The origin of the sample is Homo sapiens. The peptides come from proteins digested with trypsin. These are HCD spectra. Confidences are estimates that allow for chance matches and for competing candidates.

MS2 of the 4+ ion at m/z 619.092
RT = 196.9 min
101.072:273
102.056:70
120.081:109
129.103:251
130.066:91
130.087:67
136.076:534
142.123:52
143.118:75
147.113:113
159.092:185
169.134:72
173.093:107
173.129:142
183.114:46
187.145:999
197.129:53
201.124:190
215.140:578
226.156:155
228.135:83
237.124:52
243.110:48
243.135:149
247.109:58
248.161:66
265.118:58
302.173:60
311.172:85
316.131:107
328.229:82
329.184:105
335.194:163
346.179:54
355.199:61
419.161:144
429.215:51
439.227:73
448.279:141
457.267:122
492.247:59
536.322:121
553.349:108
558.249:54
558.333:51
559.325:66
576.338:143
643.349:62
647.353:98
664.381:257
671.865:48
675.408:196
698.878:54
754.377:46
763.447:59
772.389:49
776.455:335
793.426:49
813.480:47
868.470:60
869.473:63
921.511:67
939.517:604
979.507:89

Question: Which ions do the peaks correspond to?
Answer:
y1+ +K	147.113
y2+ +T	248.161
y3+ +S	335.194
y4+ +I	448.279
y5+ +Q	576.338
y6+ +V	675.408
y7+ +T	776.455
y8+ +Y	939.517
b2+ +TI	215.140
b4+ +LE	457.267
b5+ +W	643.349
b6+ +E	772.389
y1-H2O+	129.103
y1-NH3+	130.087
y5-H2O+	558.333
y8-H2O+	921.511
b2-H2O+	197.129
b6-H2O+	754.377
a2+	187.145
int. TV-CO	173.129
int. TV-H2O	183.114
int. TV	201.124
int. PK	226.156
int. QV	228.135
int. YT-CO	237.124
int. NQ	243.110
int. LE	243.135
int. YT-H2O	247.109
int. YT	265.118
int. IST	302.173
int. PVN	311.172
int. EW	316.131
int. TVQ	329.184
int. EPK	355.199
int. LEW	429.215
int. QVYT	492.247
int. PKPVN	536.322
int. PKPVNQ	664.381
immonium Q	101.072
immonium E	102.056
immonium Y	136.076

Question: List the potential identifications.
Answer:
1. TILEWEPKPVNQVYTVQISTK | 0.99

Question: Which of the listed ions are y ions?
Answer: y1, y2, y3, y4, y5, y6, y7 and y8.

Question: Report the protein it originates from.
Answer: Tissue factor (F3, P13726), residues 53 to 73.

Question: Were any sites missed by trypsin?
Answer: None were missed.